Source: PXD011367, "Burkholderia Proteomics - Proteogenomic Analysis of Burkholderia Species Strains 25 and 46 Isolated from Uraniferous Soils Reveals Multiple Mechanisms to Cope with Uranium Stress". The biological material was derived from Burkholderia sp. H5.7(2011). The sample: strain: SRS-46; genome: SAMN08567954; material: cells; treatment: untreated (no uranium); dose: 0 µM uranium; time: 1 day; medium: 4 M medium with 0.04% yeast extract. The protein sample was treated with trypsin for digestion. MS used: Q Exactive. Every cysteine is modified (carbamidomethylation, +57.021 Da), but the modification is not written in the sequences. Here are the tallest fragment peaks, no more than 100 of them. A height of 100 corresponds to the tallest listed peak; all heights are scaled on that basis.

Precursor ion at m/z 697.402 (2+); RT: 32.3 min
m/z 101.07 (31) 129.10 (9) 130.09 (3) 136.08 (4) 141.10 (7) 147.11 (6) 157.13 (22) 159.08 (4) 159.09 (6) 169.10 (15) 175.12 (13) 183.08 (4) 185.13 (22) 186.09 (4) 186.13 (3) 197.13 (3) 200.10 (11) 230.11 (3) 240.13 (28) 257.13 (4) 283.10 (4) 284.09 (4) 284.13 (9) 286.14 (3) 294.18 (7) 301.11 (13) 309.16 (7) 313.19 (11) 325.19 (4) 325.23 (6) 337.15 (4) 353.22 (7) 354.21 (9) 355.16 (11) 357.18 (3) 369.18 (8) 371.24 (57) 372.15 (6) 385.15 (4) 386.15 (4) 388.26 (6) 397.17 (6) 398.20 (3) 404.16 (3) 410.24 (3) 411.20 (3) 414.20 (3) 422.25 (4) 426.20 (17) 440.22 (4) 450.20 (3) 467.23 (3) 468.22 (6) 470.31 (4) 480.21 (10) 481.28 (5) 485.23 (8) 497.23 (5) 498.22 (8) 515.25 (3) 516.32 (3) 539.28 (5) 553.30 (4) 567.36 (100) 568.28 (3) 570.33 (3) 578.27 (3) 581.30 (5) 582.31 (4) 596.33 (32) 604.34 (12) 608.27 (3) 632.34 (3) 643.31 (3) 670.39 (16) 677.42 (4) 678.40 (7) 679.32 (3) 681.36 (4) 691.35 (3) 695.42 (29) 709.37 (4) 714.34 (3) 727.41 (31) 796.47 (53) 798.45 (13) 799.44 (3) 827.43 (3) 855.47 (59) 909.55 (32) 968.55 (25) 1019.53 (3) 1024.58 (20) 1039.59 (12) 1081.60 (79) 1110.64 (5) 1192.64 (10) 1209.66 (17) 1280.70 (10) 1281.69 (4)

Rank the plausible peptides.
{"IAQGDLTQPVPVR": 0.90}

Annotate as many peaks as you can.
175.12 y1; 371.24 y3; 567.36 y5; 695.42 y6; 796.47 y7; 909.55 y8; 1024.58 y9; 1081.60 y10; 1209.66 y11; 1280.70 y12; 185.13 b2; 313.19 b3; 485.23 b5; 827.43 b8; 354.21 y3-NH3; 678.40 y6-NH3; 1192.64 y11-NH3; 596.33 y11-H2O 2+; 632.34 y12-NH3 2+; 467.23 b5-H2O; 681.36 b7-H2O; 157.13 a2; 186.09 QG internal; 197.13 PV internal; 200.10 AQ internal; 230.11 TQ internal; 257.13 AQG internal; 286.14 GDL internal; 294.18 PVP internal; 301.11 QGD internal; 325.19 QPV internal; 372.15 AQGD internal; 414.20 QGDL internal; 101.07 Imm-Q

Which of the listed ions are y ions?
y1, y3, y5, y6, y7, y8, y9, y10, y11 and y12.

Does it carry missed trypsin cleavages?
No site was missed.

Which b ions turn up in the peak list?
b2, b3, b5 and b8.